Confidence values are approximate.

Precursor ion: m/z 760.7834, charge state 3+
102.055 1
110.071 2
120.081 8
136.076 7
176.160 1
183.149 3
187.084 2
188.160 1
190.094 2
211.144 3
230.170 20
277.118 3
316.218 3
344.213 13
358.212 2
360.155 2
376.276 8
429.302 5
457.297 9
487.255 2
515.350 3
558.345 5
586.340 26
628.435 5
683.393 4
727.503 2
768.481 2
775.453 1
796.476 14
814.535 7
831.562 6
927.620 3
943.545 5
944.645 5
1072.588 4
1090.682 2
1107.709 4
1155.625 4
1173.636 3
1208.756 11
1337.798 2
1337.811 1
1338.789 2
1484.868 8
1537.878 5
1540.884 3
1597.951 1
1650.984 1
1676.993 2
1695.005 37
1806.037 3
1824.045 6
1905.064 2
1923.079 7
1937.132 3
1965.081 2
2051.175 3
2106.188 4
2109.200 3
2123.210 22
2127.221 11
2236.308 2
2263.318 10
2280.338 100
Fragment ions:
102.055 → imm(E)
120.081 → imm(F)
136.076 → imm(Y)
183.149 → internal-PL-CO
211.144 → internal-PL
230.170 → tag ion
277.118 → internal-FE
316.218 → a1
344.213 → b1
358.212 → internal-PLF
376.276 → y1
429.302 → a2
457.297 → b2
487.255 → internal-EPLF
515.350 → y2-NH3
558.345 → a3
586.340 → b3
628.435 → y3-NH3
683.393 → b4
727.503 → y4-NH3
768.481 → a5
796.476 → b5
814.535 → y5-NH3
831.562 → y5
927.620 → y6-NH3
943.545 → b6
944.645 → y6
1072.588 → b7
1090.682 → y7-NH3
1107.709 → y7
1155.625 → b8-H2O
1173.636 → b8
1208.756 → y8
1337.798 → y9
1484.868 → y10
1597.951 → y11
1676.993 → y12-H2O
1695.005 → y12
1806.037 → y13-H2O
1824.045 → y13
1905.064 → b14
1937.132 → y14
2280.338 → precursor
Putative peptide: [TMT6plex]-NLEPLFETYLSVLRK[TMT6plex] [secure, 99%]
Mass error: -0.5 ppm; Taxon: Homo sapiens; Precursor neutral mass: 2279.328 Da; Residues whose order the peaks leave open: S11-R14

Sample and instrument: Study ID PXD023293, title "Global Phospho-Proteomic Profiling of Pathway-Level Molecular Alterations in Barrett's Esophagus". Organism(s): Homo sapiens. Conditions of this sample: material: esophageal biopsy; multiplexed: Barrett's esophagus, paired adjacent normal and non-Barrett's control biopsies. The sample was digested using trypsin. MS instrument: Q Exactive HF-X. These are deconvoluted peaks, so an ion of higher charge, the precursor included, can appear at its 1+ m/z.